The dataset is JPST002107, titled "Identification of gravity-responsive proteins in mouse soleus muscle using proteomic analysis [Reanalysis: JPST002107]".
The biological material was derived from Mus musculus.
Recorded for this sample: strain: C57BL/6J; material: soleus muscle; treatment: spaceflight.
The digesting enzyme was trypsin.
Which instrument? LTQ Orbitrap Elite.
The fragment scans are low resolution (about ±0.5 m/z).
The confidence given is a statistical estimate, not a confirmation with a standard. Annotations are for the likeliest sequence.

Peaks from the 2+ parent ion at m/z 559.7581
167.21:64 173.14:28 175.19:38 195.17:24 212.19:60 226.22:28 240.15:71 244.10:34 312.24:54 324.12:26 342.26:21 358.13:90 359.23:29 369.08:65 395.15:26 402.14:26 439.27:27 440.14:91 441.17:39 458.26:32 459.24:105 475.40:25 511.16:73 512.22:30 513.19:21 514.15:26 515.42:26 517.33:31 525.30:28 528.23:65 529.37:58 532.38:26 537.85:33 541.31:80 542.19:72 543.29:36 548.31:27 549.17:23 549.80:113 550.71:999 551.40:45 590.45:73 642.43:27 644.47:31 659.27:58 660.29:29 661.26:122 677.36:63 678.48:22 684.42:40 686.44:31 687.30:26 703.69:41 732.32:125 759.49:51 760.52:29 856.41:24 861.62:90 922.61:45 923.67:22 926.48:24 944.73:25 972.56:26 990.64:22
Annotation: 175.19 y1; 240.15 b2-H2O; 312.24 y2; 440.14 b4-H2O; 458.26 b4; 459.24 y3; 550.71 precursor-H2O++; 590.45 y4; 642.43 b6-H2O; 661.26 y5; 732.32 y6; 861.62 y7; 926.48 b8-H2O
Putative IDs: {"E[Carbamidomethyl]AEAAMFHR": "50%", "[Carbamidomethyl]-EAEAAMFHR": "15%"}
The peaks do not settle the modification site.